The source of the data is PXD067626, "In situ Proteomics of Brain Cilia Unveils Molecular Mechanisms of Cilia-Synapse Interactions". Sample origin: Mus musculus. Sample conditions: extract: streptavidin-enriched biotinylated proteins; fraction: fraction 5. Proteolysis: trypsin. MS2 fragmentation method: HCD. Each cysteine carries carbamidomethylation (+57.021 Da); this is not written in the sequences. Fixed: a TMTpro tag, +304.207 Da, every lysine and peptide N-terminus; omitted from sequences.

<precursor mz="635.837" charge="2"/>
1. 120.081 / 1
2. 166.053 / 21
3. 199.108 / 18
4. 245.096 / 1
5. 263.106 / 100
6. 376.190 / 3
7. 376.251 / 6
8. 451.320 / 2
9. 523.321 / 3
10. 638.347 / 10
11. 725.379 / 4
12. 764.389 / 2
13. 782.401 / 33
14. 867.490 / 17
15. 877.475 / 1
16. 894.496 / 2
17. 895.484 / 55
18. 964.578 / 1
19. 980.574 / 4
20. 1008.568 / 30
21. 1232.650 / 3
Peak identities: 166.053 y1+ +M(ox) | 263.106 y2+ +P | 376.190 y3+ +I | 376.251 b1+ +A | 523.321 b2+ +F | 638.347 b3+ +D | 725.379 b4+ +S | 782.401 b5+ +G | 895.484 b6+ +I | 1008.568 b7+ +I | 199.108 y2-CH4SO+ | 245.096 y2-H2O+ | 764.389 b5-H2O+ | 877.475 b6-H2O+ | 867.490 a6+ | 980.574 a7+ | 120.081 imm F
Interpretation: AFDSGIIPM(ox)
How sure: 99%
Modifications: oxidation on M9 | Calculated mass: 1269.6600 Da | Matched intensity: 98% | Taxon: Mus musculus | Measured neutral mass: 1269.659 Da | Specificity: one end was not made by the enzyme